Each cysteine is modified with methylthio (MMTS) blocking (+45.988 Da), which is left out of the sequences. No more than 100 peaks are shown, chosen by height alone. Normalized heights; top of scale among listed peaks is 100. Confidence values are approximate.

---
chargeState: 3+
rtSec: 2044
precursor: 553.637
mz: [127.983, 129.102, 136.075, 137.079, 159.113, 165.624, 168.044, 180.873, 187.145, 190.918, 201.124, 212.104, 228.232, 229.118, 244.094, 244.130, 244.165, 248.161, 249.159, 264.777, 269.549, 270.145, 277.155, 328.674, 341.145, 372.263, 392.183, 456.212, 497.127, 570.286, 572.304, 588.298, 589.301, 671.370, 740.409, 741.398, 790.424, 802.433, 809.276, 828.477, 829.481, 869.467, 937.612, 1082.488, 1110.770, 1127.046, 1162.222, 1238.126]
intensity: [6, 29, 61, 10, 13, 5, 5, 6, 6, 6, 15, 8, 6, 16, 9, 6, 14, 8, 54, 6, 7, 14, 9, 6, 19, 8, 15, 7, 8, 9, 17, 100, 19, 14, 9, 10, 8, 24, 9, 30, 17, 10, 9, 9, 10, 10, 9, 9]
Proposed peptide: GTKGDIVSVTLPGGETK [90%]
Bond coverage: 5 of 16 | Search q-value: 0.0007 | From protein: Myosin heavy chain, muscle-like isoform X9 (LOC103524328, A0A3Q0JLL7) | Residues: 55-71 | Organism: Diaphorina citri | Stretches of unproven order: G1-I6, S8-V9, T10-L11, P12-E15, T16-K17
Assignments: 248.161 y2+, 588.298 y6+, 802.433 y8+, 572.304 b6+, 671.370 b7+, 129.102 y1-H2O+, 570.286 y6-H2O+, 270.145 b3-NH3+, 212.104 internal PGG, 244.094 internal GGE, 341.145 internal PGGE, 589.301 y6+ iso1

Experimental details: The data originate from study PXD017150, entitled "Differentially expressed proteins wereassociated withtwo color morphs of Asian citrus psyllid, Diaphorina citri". The biological source of the sample is Diaphorina citri. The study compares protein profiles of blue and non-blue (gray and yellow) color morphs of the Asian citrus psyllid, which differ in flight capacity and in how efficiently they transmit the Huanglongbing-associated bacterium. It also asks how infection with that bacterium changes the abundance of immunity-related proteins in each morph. Protein cleavage by trypsin. Tandem mass spectra were obtained on Q Exactive.